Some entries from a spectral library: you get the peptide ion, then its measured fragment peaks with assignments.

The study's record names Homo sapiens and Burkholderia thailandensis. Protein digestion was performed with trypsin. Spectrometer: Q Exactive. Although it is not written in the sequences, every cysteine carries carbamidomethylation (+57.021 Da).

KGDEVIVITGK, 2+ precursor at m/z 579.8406
• <129.102, 361> y1-H2O
• <130.087, 65> y1-NH3
• <147.113, 111> y1
• <153.103, 82>
• <169.134, 103>
• <175.118, 74>
• <181.097, 105>
• <186.124, 92> b2
• <197.129, 70>
• <204.134, 232> y2
• <245.096, 368>
• <280.168, 56>
• <304.161, 115>
• <305.183, 284> y3
• <344.165, 46>
• <401.169, 50> int. GDEV
• <408.217, 111>
• <418.266, 112> y4
• <449.737, 47>
• <450.237, 68>
• <481.732, 76>
• <482.240, 60>
• <498.261, 127>
• <517.336, 91> y5
• <529.266, 65> b5
• <530.261, 520>
• <534.258, 47>
• <547.795, 124>
• <571.328, 145> precursor-NH3(2+)
• <630.422, 57> y6
• <642.344, 108> b6
• <647.334, 71>
• <718.377, 61>
• <729.495, 47> y7
• <741.414, 142> b7
• <815.426, 1000>
• <854.500, 94> b8
• <898.466, 88>
• <962.462, 94>
• <1030.576, 156> y10
Est. probability: 0.99